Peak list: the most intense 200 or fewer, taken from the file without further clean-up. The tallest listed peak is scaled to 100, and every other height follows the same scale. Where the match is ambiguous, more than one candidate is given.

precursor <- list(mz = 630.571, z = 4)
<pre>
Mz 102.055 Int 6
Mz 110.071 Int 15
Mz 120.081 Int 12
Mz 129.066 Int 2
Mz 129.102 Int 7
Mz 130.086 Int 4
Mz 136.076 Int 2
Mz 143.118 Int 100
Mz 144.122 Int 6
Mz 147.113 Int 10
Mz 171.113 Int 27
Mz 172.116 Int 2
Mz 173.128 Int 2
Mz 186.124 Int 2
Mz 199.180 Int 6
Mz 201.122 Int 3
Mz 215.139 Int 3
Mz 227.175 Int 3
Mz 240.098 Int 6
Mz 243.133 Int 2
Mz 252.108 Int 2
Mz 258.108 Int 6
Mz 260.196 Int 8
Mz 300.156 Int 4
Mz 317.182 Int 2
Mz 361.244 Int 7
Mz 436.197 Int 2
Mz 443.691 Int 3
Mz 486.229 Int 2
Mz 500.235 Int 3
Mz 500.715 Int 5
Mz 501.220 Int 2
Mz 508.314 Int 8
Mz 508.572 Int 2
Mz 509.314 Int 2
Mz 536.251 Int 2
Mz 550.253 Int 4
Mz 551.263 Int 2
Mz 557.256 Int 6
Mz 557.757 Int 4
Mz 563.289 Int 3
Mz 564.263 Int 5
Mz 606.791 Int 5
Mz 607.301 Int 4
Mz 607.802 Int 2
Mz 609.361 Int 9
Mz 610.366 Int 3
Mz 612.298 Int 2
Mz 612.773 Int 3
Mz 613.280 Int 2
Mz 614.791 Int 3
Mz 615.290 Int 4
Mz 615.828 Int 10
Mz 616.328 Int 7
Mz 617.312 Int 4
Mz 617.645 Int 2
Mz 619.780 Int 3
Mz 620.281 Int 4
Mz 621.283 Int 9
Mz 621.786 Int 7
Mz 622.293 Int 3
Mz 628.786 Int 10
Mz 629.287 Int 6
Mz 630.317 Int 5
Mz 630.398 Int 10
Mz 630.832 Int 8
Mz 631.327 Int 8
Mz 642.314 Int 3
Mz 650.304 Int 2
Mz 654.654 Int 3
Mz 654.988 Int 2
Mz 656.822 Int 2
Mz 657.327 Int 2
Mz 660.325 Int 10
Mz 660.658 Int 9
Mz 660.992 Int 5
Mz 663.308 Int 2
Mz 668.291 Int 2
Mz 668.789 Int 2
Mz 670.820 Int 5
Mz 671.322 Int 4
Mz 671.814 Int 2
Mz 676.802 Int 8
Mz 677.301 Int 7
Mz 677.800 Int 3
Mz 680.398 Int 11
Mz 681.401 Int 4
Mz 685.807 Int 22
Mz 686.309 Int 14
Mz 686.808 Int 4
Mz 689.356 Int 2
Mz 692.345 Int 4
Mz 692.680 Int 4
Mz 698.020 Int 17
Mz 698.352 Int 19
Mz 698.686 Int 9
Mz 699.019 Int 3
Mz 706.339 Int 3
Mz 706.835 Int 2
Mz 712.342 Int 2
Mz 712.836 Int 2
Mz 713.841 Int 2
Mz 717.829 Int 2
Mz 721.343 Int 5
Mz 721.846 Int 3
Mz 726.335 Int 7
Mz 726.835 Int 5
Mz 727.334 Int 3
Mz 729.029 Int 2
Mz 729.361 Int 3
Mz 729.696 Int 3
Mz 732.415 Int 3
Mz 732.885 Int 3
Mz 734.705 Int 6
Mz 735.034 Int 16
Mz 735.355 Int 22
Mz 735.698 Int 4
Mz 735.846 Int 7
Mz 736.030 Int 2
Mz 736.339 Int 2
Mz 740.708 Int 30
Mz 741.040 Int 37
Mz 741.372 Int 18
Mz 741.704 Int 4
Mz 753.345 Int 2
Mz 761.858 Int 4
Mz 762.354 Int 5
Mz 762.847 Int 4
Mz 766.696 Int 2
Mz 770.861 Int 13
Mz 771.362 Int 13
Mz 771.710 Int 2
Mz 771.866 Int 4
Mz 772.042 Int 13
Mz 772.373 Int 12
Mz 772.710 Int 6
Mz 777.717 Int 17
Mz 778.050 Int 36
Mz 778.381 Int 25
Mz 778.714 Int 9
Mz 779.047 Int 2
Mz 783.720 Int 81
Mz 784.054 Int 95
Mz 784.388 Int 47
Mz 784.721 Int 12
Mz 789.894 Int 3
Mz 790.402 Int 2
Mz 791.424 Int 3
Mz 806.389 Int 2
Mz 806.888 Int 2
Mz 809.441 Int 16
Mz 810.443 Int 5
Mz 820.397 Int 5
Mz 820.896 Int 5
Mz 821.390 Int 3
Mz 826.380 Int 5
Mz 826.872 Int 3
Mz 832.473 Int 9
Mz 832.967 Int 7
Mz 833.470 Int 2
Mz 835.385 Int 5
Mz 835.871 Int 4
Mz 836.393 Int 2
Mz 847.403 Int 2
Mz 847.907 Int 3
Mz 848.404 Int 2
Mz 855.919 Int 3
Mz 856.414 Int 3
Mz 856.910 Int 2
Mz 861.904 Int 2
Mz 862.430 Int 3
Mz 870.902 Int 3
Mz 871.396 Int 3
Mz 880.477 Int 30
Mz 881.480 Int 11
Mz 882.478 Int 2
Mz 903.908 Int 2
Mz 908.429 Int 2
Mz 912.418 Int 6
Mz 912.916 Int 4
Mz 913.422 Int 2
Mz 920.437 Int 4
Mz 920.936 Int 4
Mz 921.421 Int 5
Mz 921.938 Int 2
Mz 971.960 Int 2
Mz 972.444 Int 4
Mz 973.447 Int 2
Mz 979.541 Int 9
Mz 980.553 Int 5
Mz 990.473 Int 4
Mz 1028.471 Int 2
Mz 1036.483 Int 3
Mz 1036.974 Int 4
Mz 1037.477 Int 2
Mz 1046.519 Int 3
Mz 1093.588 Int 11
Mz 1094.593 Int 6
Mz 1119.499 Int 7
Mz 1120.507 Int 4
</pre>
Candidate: GLEQIERDNSFHNVAEATFTLK (confidence 99%)
Molecular formula: C110H171N31O37; Theoretical neutral mass: 2518.2452 Da; Intensity explained: 60%; Bond coverage: 20 of 21; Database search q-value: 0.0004; Neutral mass: 2518.255 Da; Residues whose order the peaks leave open: G1-L2
Interpreted peaks:
immonium E	102.06
immonium H	110.07
immonium F	120.08
y1-H2O	129.10
y1-NH3	130.09
a2	143.12
a2 M+1	144.12
y1	147.11
b2	171.11
b2 M+1	172.12
internal TL	215.14
internal EQ-H2O	240.10
internal LE	243.13
internal HN	252.11
internal EQ	258.11
y2	260.20
b3	300.16
y3	361.24
internal EQIE	500.24
y4	508.31
y4 M+1	509.31
y5	609.36
y5 M+1	610.37
y11++	615.83
y11++ M+1	616.33
y16+++	617.31
y16+++ M+1	617.65
y17+++	660.33
y17+++ M+1	660.66
y17+++ M+2	660.99
y6	680.40
y6 M+1	681.40
y12++	689.36
y18+++	698.02
y18+++ M+1	698.35
y18+++ M+2	698.69
y18+++ M+3	699.02
b12++	713.84
y13++	732.89
y19+++	740.71
y19+++ M+1	741.04
y19+++ M+2	741.37
y19+++ M+3	741.70
b13-H2O++	761.86
b13-NH3++	762.35
b13-NH3++ M+1	762.85
b13++	770.86
b13++ M+1	771.36
b13++ M+2	771.87
y20+++	783.72
y20+++ M+1	784.05
y20+++ M+2	784.39
y20+++ M+3	784.72
y14++	789.89
y14++ M+1	790.40
y7-H2O	791.42
y7	809.44
y7 M+1	810.44
b14++	820.40
b14++ M+1	820.90
b14++ M+2	821.39
y15++	847.40
y15++ M+1	847.91
y15++ M+2	848.40
b15++	855.92
b15++ M+1	856.41
b15++ M+2	856.91
y8	880.48
y8 M+1	881.48
y8 M+2	882.48
b16++	920.44
b16++ M+1	920.94
y9	979.54
y9 M+1	980.55
y18++	1046.52
y10	1093.59
y10 M+1	1094.59

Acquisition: Conditions of this sample: run type: standard; material: synthetic tryptic peptide pool. Spectra were acquired by HCD fragmentation; the instrument was Orbitrap Fusion ETD. Material: synthetic peptides.